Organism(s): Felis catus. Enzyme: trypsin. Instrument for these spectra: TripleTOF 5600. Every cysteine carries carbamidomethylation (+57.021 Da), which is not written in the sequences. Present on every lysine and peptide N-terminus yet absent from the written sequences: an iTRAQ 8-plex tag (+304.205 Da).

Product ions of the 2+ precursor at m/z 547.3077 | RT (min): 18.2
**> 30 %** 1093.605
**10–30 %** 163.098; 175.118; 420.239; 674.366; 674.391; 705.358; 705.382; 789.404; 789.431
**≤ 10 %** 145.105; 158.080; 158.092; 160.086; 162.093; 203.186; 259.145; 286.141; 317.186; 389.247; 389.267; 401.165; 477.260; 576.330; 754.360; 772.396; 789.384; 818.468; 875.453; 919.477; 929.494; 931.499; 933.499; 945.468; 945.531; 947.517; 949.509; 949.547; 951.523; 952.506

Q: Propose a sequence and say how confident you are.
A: DGVELTR 99%

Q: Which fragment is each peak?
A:
* 175.118 = y1 +R
* 389.247 = y3 +LT
* 674.391 = y6 +GVE
* 420.239 = b1 +D
* 477.260 = b2 +G
* 576.330 = b3 +V
* 705.382 = b4 +E
* 818.468 = b5 +L
* 158.092 = y1-17
* 259.145 = y2-17
* 286.141 = internal GVE

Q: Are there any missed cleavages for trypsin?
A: Missed cleavages: none.